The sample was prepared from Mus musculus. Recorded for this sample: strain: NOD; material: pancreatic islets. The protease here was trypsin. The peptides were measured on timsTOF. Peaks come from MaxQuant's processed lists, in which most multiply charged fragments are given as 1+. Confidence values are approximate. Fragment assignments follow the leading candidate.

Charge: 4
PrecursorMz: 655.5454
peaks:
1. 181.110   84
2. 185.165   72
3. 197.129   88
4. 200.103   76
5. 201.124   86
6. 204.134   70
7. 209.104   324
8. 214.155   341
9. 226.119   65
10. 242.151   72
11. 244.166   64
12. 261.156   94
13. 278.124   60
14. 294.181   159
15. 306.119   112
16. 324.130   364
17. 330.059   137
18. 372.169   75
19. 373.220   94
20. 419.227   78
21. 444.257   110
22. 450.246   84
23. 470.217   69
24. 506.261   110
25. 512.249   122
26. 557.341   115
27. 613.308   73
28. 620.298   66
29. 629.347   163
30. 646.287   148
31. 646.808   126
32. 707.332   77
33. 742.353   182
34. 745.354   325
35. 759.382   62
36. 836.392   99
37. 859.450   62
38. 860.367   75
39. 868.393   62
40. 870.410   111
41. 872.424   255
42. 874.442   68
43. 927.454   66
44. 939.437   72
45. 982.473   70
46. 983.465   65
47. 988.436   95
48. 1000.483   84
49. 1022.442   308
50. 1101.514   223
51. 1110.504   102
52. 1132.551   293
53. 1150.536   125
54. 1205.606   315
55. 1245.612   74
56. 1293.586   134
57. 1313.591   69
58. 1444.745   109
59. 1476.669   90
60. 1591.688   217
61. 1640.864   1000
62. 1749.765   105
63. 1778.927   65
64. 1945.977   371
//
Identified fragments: {"a_2": 214.155, "b_2": 242.151, "y_2": 261.156, "internal AHY": 372.169, "y_4": 419.227, "b_4": 450.246, "b_8-H2O 2+": 470.217, "y_5": 506.261, "internal YYKG": 512.249, "b_5": 613.308, "y_6": 620.298, "y_7": 707.332, "b_6": 742.353, "b_7": 870.410, "b_8-H2O": 939.437, "y_10": 1022.442, "y_11": 1150.536, "y_12": 1313.591, "y_13": 1476.669, "y_14": 1591.688, "y_16": 1749.765}
Suggested sequence: [+57.0215]-AIAHYEQSADYYKGEESNSSANK - 65%